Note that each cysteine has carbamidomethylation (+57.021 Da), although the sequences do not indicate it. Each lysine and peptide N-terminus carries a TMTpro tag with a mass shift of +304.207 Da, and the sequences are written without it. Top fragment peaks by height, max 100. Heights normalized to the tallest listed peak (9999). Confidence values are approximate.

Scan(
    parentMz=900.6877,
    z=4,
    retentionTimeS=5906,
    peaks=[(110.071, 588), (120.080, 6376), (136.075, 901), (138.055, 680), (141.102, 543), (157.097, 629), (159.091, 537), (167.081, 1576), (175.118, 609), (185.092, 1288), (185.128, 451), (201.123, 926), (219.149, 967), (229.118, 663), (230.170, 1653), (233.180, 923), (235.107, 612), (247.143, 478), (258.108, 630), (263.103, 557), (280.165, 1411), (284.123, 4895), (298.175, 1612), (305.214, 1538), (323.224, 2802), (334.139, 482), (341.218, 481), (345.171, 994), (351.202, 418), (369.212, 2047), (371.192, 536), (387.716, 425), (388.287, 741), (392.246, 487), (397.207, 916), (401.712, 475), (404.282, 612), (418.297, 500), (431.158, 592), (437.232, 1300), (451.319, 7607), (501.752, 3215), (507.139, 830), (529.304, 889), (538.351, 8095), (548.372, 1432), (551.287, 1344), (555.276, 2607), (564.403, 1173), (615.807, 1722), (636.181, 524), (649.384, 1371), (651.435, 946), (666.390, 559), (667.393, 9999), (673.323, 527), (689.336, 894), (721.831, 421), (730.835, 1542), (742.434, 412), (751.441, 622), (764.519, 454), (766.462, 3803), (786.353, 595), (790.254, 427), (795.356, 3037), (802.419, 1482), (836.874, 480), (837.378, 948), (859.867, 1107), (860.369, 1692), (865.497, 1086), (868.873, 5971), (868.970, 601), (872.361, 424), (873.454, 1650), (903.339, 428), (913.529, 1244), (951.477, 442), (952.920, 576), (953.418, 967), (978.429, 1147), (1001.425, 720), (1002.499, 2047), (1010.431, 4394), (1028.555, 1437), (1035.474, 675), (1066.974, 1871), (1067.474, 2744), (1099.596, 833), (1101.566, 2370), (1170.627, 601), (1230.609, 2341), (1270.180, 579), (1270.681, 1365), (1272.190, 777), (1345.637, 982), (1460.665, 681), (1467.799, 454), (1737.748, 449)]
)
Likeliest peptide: SHCIAEVEN[Deamidated]DEM[Oxidation]PADLPSLAADFVESK
Probability correct: 98%
Modifications: deamidation on N9 and oxidation on M12; Calculated monoisotopic mass: 3598.7304 Da; Source protein: Albumin (ALB, P02768); Species: Homo sapiens; Precursor neutral mass: 3598.722 Da; Residues the ladder does not order: P13-A14, P17-L19
Fragment assignments: 110.071 (immonium H), 120.080 (immonium F), 157.097 (int PS-CO), 167.081 (int PS-H2O), 185.092 (int PS), 185.128 (int IA), 201.123 (int SL), 219.149 (int FV-CO), 229.118 (int EV), 235.107 (int DF-CO), 247.143 (int FV), 258.108 (int AAD), 263.103 (int DF), 280.165 (int LPS-H2O), 284.123 (int PAD), 298.175 (int LPS), 305.214 (intact tag), 334.139 (int ADF), 345.171 (b3^2), 369.212 (int PSLA), 371.192 (int LAAD), 392.246 (b1), 397.207 (int PADL), 401.712 (b4^2), 431.158 (int M[Oxidation]PAD), 437.232 (b5^2), 451.319 (y1), 501.752 (b6^2), 507.139 (int N[Deamidated]DEM[Oxidation]), 529.304 (b2), 538.351 (y2), 551.287 (b7^2), 555.276 (int PSLAAD), 615.807 (b8^2), 649.384 (y3-H2O), 667.393 (y3), 673.323 (b9^2), 689.336 (b3), 721.831 (b10-H2O^2), 730.835 (b10^2), 766.462 (y4), 786.353 (b11-H2O^2), 795.356 (b11^2), 802.419 (b4), 859.867 (b12-H2O^2), 860.369 (b12-H2O^2 13C), 868.873 (b12^2), 873.454 (b5), 913.529 (y5), 952.920 (b14^2), 953.418 (b14^2 13C), 1001.425 (b15-H2O^2), 1002.499 (b6), 1010.431 (b15^2), 1028.555 (y6), 1066.974 (b16^2), 1067.474 (b16^2 13C), 1099.596 (y7), 1101.566 (b7), 1170.627 (y8), 1230.609 (b8), 1345.637 (b9), 1460.665 (b10), 1467.799 (y11)

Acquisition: Origin (species): Homo sapiens. Digestion: trypsin. For these measurements the instrument was Orbitrap Exploris 480 and fragmentation was done by HCD.